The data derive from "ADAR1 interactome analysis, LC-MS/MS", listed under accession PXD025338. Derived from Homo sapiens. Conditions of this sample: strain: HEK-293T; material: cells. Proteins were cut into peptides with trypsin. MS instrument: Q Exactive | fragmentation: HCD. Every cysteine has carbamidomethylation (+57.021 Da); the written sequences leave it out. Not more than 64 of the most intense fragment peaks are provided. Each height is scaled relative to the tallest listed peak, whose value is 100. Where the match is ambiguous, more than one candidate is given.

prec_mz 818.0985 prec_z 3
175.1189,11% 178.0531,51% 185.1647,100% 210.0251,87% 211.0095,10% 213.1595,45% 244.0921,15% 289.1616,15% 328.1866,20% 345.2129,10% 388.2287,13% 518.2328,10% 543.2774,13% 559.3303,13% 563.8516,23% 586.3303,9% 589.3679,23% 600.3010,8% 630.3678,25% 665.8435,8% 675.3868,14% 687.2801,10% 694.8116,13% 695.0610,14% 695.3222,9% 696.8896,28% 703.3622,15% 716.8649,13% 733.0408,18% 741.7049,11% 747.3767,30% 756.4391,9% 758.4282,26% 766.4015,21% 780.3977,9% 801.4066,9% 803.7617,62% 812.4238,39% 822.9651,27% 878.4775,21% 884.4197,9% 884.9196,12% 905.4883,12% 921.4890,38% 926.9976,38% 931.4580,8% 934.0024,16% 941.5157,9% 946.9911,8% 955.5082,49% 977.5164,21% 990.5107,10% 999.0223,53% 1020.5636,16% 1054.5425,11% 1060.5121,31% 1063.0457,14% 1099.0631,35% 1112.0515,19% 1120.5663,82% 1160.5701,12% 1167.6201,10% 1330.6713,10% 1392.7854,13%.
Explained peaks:
- 175.12: y1
- 289.16: y3
- 388.23: y4
- 559.33: y5
- 630.37: y6
- 758.43: y7
- 921.49: y8
- 1020.56: y9
- 1167.62: y10
- 1392.79: y12
- 696.89: y12++
- 878.48: y15++
- 927.00: y16++
- 955.51: y17++
- 999.02: y18++
- 1063.05: y19++
- 1120.57: y20++
- 747.38: y20+++
- 780.40: y21+++
- 213.16: b2
- 328.19: b3
- 543.28: b5
- 600.30: b6
- 931.46: b9
- 1060.51: b10
- 716.86: b13++
- 766.40: b14++
- 946.99: y17-NH3++
- 990.51: y18-NH3++
- 1054.54: y19-NH3++
- 1112.05: y20-NH3++
- 185.16: a2
- 812.42: p-NH3+++
- 244.09: int DQ
Peptide call: LVDQSGPPHEPKFVYQAK(+43.01)VGGR [probable, 90%]
Molecular formula: C110H170N32O32
Monoisotopic mass: 2451.2659 Da
Explained intensity: 60%
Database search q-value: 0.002
Taxon: Homo sapiens
Order not shown by the fragments: P8-H9, P11-K12